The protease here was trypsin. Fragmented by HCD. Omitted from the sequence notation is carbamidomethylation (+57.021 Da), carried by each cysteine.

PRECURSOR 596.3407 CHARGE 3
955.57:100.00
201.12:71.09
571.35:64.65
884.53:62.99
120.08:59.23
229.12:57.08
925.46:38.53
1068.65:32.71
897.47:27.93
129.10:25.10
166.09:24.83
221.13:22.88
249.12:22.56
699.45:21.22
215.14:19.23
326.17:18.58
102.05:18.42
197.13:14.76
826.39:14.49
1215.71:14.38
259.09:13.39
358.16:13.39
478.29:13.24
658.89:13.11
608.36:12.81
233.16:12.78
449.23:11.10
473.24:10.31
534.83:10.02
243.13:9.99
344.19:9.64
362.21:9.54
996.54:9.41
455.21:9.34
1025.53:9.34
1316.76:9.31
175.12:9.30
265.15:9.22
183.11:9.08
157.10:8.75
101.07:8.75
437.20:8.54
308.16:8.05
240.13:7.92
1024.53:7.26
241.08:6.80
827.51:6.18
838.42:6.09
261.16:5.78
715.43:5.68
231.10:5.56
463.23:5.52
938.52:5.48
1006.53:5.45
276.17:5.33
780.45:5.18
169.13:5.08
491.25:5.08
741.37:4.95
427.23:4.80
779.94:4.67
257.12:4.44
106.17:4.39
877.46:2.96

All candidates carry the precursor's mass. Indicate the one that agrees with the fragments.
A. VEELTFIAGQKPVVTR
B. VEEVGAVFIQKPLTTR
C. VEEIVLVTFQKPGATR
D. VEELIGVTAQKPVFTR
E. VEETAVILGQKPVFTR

The answer is VEELTFIAGQKPVVTR, option A. In terms of matched b and y ions, the counts are 18 for A, 6 for B, 8 for C, 8 for D and 6 for E.

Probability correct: 99%
Ion assignments: 175.12 is y1, 276.17 is y2, 571.35 is y5, 699.45 is y6, 827.51 is y7, 884.53 is y8, 955.57 is y9, 478.29 is y9++, 1068.65 is y10, 534.83 is y10++, 1215.71 is y11, 608.36 is y11++, 1316.76 is y12, 658.89 is y12++, 715.43 is y13++, 779.94 is y14++, 229.12 is b2, 358.16 is b3, 201.12 is a2, 169.13 is int PV-CO, 197.13 is int PV, 215.14 is int LT, 221.13 is int TF-CO, 231.10 is int EE-CO, 233.16 is int FI-CO, 241.08 is int EE-H2O, 243.13 is int EL, 249.12 is int TF, 257.12 is int AGQ, 259.09 is int EE, 261.16 is int FI, 362.21 is int LTF, 491.25 is int ELTF, 101.07 is Q immonium, 102.05 is E immonium, 120.08 is F immonium, 780.45 is y14++ isotope